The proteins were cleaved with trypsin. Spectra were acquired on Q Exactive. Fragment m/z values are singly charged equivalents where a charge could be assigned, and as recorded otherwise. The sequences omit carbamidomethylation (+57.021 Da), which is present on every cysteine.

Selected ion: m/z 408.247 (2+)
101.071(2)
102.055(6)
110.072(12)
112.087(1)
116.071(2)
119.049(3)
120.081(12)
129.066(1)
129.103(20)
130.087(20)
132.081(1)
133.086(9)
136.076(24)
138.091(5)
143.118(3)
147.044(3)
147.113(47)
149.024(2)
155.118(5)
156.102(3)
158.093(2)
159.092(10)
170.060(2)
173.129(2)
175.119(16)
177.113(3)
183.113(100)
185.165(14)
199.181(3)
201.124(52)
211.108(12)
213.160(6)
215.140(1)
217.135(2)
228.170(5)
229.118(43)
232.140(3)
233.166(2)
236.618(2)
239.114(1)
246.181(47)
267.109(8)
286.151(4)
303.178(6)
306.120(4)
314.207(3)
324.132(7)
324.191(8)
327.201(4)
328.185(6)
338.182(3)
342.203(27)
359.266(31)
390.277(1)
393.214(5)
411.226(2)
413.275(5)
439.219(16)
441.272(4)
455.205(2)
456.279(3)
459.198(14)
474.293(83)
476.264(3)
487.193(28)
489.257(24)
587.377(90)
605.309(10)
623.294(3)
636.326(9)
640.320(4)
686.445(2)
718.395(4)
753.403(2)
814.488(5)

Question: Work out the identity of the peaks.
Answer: 147.113 y1, 246.181 y2, 359.266 y3, 474.293 y4, 587.377 y5, 686.445 y6, 229.118 b2, 342.203 b3, 129.103 y1-H2O, 130.087 y1-NH3, 228.170 y2-H2O, 456.279 y4-H2O, 211.108 b2-H2O, 324.191 b3-H2O, 439.219 b4-H2O, 102.055 a1, 201.124 a2, 314.207 a3, 185.165 int(VL-CO), 213.160 int(VL), 328.185 int(VLD), 441.272 int(VLDI)

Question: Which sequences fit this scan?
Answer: EVLDIVK, 0.99

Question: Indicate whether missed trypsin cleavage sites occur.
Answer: Count: 0.

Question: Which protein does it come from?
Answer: Calreticulin (Tb08.10K10.160, Q57YU3), residues 341 to 347 (not unique: other genes encoding it, 1).

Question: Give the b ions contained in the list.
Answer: b2 and b3.

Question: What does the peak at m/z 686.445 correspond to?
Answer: The peak at m/z 686.445 comes from y6, that is, the last 6 residues (VLDIVK), charge 1+.